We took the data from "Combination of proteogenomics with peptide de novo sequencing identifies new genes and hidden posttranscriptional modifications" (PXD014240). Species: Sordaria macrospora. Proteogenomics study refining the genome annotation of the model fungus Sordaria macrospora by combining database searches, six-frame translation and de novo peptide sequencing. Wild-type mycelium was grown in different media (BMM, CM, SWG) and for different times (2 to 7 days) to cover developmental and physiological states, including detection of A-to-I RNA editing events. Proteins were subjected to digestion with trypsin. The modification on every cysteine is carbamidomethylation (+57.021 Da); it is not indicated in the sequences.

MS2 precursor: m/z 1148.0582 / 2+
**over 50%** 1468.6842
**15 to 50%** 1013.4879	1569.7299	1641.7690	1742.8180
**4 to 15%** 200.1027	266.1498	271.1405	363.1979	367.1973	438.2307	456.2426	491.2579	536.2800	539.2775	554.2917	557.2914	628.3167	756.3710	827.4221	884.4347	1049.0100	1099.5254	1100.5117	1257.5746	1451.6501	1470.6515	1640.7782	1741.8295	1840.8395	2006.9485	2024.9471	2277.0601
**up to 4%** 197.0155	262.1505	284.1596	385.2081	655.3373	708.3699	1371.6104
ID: AQAPSVTATPNSASQQQHQTSR
Assignment confidence: very strong
Precursor error: +0.8 ppm | Intensity explained: 74% | Bonds covered: 15 of 21 | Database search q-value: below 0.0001 | From protein: RNA polymerase II degradation factor 1 (SMACR_00817, A0A8S9A1L1) | Protein positions: 376-397 | Taxon: Sordaria macrospora | Precursor neutral mass: 2294.102 Da
Assignments: [(262.1505, "y2"), (363.1979, "y3"), (491.2579, "y4"), (628.3167, "y5"), (756.3710, "y6"), (884.4347, "y7"), (1099.5254, "y9"), (1257.5746, "y11"), (1371.6104, "y12"), (1468.6842, "y13"), (1569.7299, "y14"), (1640.7782, "y15"), (1741.8295, "y16"), (2024.9471, "y19"), (200.1027, "b2"), (271.1405, "b3"), (554.2917, "b6"), (655.3373, "b7"), (827.4221, "b9"), (1451.6501, "y13-17"), (2006.9485, "y19-18"), (536.2800, "b6-18"), (708.3699, "b8-18"), (266.1498, "internal PSV-18"), (284.1596, "internal PSV"), (385.2081, "internal PSVT"), (456.2426, "internal PSVTA"), (557.2914, "internal PSVTAT"), (1641.7690, "y15 13C")]